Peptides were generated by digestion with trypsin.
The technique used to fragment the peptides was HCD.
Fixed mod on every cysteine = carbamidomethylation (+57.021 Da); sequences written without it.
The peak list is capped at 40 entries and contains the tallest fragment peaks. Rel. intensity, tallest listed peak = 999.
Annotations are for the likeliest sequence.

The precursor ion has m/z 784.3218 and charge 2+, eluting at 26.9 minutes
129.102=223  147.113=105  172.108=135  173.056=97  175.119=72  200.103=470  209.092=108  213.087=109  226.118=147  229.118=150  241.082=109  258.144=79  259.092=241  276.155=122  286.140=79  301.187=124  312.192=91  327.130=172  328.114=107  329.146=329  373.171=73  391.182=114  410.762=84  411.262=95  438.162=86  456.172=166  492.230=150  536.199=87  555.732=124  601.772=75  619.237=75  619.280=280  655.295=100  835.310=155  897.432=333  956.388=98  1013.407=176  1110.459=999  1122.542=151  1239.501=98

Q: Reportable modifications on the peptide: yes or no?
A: Reportable modification: yes; carbamylation on the N-terminus.

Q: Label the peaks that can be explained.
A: 129.102 [y1-H2O] | 147.113 [y1] | 172.108 [a2] | 173.056 [internal GD] | 200.103 [b2] | 229.118 [internal VE] | 241.082 [internal EE-H2O] | 258.144 [y2-H2O] | 259.092 [internal EE] | 276.155 [y2] | 327.130 [internal PGGD] | 329.146 [b3] | 373.171 [y3-H2O] | 391.182 [y3] | 456.172 [internal PGGDE] | 492.230 [y4] | 555.732 [y10++] | 619.237 [internal PGGDEY] | 655.295 [y5] | 956.388 [y8] | 1013.407 [y9] | 1110.459 [y10] | 1239.501 [y11]

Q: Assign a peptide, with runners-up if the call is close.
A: [+43.0058]-GVEEPGGDEYTDEK
ID confidence: near certain

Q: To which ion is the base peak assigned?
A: It is y10 at m/z 1110.459: the last 10 residues (PGGDEYTDEK), charge 1+.

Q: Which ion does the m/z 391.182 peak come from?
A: The ion y3 accounts for m/z 391.182: the last 3 residues (DEK), charge 1+.

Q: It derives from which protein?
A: Rho GTPase-activating protein 30 (ARHGAP30, Q7Z6I6), residues 733 to 746.